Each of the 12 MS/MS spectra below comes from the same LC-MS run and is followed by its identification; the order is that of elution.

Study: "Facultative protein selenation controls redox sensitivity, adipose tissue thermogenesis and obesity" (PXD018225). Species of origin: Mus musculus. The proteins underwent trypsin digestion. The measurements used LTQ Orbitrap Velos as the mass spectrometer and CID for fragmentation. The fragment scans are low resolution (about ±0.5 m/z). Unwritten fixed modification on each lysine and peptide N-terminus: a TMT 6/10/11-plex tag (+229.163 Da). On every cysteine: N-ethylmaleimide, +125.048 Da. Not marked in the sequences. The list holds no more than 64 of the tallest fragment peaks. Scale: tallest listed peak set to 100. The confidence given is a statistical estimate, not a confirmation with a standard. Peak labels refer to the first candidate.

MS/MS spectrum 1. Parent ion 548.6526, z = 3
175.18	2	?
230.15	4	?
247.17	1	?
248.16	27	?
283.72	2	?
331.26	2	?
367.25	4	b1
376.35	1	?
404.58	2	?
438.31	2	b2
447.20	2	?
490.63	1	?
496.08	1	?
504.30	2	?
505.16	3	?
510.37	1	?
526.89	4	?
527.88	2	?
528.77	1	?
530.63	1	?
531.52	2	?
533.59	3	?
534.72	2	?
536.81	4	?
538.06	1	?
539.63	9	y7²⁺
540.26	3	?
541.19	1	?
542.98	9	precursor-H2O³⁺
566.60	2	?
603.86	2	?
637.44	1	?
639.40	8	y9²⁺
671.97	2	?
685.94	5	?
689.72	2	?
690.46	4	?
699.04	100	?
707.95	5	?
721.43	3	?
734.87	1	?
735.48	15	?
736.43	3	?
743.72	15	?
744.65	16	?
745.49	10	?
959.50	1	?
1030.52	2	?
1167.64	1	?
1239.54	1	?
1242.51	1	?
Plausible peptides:
#1 HAQASYRQPK - 0.90
Chemical formula: C67[13C]8H120N20[15N]2O19 | Order not fixed by the main ion series: A4-K10

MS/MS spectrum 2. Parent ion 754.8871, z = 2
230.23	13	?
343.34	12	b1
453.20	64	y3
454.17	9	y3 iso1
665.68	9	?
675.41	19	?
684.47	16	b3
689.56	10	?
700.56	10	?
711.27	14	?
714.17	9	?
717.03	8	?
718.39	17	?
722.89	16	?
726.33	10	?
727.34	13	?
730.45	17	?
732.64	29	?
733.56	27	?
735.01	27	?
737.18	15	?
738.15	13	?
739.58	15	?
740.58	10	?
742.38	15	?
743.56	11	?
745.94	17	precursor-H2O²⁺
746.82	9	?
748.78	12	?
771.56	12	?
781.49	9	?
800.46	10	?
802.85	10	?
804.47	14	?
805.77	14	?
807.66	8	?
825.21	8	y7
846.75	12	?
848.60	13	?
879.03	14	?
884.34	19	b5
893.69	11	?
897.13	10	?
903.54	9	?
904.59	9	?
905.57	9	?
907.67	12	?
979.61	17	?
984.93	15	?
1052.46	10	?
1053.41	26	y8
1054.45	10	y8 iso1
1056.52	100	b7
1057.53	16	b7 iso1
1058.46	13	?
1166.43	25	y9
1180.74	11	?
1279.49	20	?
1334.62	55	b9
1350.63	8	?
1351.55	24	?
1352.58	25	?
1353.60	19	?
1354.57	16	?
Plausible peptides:
#1 LLCSIGDYDR - 0.99
Chemical formula: C63[13C]4H106N15[15N]O21S | Order not fixed by the main ion series: S4-I5, G6-D7, Y8-D9

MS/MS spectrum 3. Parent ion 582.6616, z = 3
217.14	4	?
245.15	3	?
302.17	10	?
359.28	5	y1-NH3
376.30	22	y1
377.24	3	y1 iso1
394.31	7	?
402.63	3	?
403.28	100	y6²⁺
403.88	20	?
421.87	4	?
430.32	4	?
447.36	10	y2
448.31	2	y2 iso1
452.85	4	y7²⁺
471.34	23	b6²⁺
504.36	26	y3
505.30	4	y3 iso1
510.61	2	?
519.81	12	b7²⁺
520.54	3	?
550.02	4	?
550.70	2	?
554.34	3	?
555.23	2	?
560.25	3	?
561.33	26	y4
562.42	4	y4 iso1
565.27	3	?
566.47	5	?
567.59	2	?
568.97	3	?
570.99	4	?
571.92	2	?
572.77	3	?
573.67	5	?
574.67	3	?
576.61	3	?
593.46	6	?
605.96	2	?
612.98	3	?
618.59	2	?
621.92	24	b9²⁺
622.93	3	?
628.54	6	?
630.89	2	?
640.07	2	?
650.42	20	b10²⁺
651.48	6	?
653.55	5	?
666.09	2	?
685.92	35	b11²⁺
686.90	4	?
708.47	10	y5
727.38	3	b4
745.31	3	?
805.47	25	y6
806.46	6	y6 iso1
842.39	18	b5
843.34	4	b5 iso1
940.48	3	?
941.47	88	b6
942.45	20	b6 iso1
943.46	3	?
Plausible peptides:
#1 CAVVDVPFGGAK - 0.99
Chemical formula: C74[13C]8H130N16[15N]2O21S | Order not fixed by the main ion series: C1-V4

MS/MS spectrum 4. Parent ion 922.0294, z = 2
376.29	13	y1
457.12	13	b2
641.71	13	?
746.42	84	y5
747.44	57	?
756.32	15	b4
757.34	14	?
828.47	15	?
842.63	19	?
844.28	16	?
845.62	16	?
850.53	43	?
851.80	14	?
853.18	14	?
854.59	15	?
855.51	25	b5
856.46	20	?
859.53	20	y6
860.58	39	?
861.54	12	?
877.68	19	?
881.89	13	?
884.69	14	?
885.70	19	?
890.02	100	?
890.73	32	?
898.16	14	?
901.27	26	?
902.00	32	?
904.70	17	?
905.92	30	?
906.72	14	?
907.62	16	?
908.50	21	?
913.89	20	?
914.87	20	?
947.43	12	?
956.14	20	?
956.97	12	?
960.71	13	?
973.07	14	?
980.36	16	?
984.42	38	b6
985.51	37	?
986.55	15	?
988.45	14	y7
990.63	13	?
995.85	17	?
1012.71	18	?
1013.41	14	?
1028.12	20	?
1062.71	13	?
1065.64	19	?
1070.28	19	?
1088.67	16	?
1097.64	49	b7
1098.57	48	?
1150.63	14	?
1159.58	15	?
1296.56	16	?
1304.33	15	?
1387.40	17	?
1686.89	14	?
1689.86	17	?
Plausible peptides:
#1 NLCAVELPSSVK - 0.99
Chemical formula: C76[13C]8H141N17[15N]2O24S | Order not fixed by the main ion series: N1-L2, C3-A4, P8-V11

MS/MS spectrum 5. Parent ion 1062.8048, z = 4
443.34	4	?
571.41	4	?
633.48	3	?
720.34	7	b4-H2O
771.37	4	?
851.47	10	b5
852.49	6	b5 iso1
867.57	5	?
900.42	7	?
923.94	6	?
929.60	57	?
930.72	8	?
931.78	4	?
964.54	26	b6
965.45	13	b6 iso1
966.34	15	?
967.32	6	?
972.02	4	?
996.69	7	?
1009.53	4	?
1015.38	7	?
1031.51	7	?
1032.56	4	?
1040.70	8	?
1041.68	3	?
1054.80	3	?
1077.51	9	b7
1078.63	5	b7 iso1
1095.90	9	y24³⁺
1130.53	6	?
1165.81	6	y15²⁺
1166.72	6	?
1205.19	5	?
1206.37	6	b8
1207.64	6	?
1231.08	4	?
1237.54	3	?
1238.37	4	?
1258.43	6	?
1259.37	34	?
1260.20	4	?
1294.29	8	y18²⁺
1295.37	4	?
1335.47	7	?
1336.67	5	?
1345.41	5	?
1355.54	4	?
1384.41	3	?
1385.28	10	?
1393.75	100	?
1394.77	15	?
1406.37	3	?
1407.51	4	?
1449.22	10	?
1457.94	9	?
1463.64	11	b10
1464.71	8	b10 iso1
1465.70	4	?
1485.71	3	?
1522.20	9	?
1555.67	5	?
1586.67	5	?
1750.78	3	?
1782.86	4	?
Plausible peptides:
#1 YEDTLLLEEQPTAGENEMVIMRPGNKYEYK - 0.90
Chemical formula: C180[13C]12H302N41[15N]3O59S2 | Order not fixed by the main ion series: Y1-L5, E9-Q10, P11-T12, A13-E15, N16-K30

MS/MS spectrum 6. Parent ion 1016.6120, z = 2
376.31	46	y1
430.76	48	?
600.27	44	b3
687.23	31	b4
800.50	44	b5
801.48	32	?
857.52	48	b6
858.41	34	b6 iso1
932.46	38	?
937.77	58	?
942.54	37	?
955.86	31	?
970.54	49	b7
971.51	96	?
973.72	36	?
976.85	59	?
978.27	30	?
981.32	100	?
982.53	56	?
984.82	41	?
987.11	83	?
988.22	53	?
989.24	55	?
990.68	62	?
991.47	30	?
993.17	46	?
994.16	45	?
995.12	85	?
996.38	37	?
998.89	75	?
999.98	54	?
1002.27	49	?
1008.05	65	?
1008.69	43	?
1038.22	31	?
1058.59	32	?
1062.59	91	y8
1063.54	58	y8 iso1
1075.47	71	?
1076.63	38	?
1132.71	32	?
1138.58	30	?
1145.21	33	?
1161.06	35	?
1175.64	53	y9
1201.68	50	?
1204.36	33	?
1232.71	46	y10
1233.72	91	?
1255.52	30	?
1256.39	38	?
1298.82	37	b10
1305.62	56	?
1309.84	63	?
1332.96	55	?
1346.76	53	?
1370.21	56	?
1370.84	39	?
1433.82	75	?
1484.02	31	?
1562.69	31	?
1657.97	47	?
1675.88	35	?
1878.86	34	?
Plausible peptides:
#1 QLESLGISLQTSGIK - 0.90
Chemical formula: C84[13C]8H160N20[15N]2O28 | Order not fixed by the main ion series: Q1-E3, S8-Q10, T11-I14

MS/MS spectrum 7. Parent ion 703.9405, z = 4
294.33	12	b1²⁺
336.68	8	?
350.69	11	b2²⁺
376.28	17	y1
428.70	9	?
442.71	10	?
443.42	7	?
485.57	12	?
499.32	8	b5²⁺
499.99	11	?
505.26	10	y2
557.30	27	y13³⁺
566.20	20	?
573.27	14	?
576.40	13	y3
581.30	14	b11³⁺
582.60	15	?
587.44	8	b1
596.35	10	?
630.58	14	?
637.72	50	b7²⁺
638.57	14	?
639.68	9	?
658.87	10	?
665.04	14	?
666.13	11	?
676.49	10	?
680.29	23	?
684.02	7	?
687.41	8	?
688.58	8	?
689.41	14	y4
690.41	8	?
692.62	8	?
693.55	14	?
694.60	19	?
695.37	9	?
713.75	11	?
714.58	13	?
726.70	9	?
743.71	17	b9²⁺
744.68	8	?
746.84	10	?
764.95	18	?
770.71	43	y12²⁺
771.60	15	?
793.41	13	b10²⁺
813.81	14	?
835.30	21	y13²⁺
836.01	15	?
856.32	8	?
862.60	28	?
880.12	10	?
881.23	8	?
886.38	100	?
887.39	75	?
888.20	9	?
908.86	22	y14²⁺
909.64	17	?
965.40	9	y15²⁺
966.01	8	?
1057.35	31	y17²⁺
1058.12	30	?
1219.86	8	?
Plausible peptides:
#1 KIPSLFEIVVRPTGQLAEK - 0.99
Chemical formula: C122[13C]12H225N28[15N]3O33 | Order not fixed by the main ion series: P3-S4, I8-V9, P12-Q15

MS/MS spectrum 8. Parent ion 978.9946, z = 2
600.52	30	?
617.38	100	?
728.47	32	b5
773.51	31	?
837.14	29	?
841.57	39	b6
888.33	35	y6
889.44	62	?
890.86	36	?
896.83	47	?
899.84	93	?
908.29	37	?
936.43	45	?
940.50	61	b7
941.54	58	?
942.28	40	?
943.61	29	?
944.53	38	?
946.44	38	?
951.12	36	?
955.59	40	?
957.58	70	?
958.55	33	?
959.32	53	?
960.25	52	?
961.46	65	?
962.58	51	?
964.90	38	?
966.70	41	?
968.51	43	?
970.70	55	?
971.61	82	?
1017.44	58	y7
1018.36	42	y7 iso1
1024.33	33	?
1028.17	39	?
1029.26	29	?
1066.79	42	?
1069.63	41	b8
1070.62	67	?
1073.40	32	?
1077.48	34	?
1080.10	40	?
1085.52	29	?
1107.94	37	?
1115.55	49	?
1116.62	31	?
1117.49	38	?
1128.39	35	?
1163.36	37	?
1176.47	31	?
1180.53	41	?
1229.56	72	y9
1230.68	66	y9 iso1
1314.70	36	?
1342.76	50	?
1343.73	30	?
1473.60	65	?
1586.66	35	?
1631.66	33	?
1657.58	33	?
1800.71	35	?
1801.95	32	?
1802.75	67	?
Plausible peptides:
#1 AALNELVECVGCTR - 0.90
Chemical formula: C80[13C]4H138N21[15N]O27S2 | Order not fixed by the main ion series: A1-E5, C9-R14

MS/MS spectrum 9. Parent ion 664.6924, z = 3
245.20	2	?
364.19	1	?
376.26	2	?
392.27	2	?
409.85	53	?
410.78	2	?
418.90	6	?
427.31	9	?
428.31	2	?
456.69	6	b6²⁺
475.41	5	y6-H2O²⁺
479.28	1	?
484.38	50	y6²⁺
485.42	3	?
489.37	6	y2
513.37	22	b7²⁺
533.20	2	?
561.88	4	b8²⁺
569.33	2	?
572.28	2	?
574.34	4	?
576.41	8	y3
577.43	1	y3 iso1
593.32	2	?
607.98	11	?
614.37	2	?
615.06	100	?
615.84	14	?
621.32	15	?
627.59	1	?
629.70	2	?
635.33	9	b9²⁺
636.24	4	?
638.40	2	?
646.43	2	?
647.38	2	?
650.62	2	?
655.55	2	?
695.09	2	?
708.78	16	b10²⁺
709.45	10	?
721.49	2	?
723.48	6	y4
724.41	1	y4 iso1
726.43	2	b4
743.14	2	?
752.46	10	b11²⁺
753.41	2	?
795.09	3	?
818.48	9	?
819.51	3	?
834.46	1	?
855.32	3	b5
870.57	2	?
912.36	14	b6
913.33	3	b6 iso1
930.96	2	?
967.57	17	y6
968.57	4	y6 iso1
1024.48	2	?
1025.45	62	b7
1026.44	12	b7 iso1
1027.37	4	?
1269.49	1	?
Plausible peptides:
#1 SDMYEGLPFFSKL - 0.99
Chemical formula: C88[13C]8H144N16[15N]2O25S | Order not fixed by the main ion series: S1-Y4, K12-L13

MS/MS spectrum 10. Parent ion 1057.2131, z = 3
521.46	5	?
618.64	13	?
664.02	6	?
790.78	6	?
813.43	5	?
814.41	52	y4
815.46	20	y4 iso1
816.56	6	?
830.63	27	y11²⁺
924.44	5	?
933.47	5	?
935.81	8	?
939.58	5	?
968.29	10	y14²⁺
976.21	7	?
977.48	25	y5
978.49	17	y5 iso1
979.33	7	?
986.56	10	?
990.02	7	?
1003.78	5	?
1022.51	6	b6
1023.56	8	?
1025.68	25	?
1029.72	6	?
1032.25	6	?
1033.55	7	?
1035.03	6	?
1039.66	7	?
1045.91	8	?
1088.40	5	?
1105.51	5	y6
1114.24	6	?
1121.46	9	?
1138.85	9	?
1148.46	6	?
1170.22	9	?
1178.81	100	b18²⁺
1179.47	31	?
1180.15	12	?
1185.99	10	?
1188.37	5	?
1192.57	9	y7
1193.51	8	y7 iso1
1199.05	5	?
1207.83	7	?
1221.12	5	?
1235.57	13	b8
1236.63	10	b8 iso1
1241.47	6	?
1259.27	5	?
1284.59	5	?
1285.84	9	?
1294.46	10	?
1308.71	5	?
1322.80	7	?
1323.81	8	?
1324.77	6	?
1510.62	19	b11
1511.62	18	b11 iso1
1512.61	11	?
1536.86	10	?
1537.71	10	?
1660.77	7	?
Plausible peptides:
#1 FQEQFLNVSGMPQELSQYPCLK - 0.90
Chemical formula: C138[13C]8H223N31[15N]2O41S2 | Order not fixed by the main ion series: F1-L6, N7-V8, S9-M11, P12-L15, P19-K22

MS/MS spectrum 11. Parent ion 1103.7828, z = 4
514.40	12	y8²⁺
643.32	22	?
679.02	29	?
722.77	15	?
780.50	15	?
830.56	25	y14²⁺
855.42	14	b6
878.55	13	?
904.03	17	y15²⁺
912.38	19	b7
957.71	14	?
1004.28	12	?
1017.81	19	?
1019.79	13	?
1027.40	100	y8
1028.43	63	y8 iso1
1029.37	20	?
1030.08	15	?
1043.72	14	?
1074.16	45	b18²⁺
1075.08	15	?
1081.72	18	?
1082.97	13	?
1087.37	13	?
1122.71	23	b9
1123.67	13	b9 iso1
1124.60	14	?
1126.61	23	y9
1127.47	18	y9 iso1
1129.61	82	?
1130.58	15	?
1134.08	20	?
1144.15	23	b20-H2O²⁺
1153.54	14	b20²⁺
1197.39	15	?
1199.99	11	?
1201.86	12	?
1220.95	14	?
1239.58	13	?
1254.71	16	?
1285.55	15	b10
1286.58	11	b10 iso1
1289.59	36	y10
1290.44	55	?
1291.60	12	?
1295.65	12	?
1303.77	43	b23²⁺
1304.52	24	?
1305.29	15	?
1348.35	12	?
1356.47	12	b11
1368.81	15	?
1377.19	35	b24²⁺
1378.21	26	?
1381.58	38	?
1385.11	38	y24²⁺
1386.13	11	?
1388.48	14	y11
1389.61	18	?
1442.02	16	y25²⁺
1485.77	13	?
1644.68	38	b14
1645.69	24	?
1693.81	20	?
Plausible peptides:
#1 QPDGPMGPLYASSNPEYLSASDVFPSSVYVPDEWEVPR - 0.90
Chemical formula: C197[13C]4H292N45[15N]O64S | Order not fixed by the main ion series: Q1-M6, P8-L9, P15-L18, S19-A20, S21-V23, P25-S27, P31-R38

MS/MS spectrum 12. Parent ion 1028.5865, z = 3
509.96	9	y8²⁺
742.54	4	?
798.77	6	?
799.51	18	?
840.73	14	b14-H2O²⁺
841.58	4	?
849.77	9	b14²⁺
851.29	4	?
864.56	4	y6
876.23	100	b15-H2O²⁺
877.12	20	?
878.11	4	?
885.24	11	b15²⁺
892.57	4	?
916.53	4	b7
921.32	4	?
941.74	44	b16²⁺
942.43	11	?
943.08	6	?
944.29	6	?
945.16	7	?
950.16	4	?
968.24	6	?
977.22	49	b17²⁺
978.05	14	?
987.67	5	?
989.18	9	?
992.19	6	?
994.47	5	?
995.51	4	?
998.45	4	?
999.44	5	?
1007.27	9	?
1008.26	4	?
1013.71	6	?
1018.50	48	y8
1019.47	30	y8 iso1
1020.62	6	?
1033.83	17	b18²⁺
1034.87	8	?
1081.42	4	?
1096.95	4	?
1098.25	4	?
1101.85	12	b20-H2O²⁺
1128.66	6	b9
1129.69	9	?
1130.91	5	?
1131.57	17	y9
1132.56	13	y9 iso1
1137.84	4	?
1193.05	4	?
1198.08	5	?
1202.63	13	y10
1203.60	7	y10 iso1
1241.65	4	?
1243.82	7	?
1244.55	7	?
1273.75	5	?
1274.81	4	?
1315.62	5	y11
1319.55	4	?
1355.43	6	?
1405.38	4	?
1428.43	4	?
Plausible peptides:
#1 VGSNDLTLVNLQLTALALPGAENSSK - 0.90
Chemical formula: C129[13C]8H233N33[15N]2O44 | Order not fixed by the main ion series: V1-T7, L8-V9, N10-T14, P19-G20, A21-K26